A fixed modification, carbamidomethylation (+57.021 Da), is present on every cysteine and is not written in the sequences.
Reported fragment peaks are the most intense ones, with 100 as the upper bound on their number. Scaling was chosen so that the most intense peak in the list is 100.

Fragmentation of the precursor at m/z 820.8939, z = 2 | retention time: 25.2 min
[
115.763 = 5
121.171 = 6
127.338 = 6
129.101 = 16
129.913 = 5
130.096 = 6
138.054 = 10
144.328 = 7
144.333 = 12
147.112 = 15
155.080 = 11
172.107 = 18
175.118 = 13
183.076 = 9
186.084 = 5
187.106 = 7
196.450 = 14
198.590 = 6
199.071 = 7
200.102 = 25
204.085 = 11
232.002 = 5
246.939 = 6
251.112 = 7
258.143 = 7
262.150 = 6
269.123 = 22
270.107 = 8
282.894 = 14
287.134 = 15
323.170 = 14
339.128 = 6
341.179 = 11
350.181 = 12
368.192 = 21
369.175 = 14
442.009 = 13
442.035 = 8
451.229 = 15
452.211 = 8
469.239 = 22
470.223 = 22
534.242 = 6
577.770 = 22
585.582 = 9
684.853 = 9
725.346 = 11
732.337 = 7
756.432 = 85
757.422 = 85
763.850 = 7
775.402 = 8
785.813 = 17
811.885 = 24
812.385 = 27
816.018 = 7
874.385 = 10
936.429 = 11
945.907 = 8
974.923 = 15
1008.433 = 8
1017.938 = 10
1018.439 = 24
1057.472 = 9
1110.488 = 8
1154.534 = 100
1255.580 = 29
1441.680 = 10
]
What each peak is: y1 +K (147.112), y7 (725.346), y11 (1057.472), y12 +P (1154.534), y12(2+) (577.770), y13 +T (1255.580), y15 +SV (1441.680), b2 +QA (200.102), b3 +S (287.134), y1-H2O (129.101), b2-NH3 (183.076), b3-H2O (269.123), b3-NH3 (270.107), b4-H2O (368.192), b4-NH3 (369.175), b5-H2O (469.239), b5-NH3 (470.223), a2 (172.107), parent-H2O(2+) (811.885), parent-NH3(2+) (812.385), SV internal (187.106), ASV internal (258.143)
Rank 1: QASVTPSSSATSSTAMK 90%
PTMs: none
Calculated mass: 1639.7723 Da
Precursor mass error: +0.6 ppm
Intensity explained: 44%
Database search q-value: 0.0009
Protein: Sperm antigen with calponin homology and coiled-coil domains 1 (SPECC1, A0A671YGS5)
Neutral mass: 1639.773 Da

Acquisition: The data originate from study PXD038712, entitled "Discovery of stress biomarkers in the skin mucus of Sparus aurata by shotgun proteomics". Sample origin: Sparus aurata. Protein digestion was performed with trypsin. Instrument for these spectra: Q Exactive.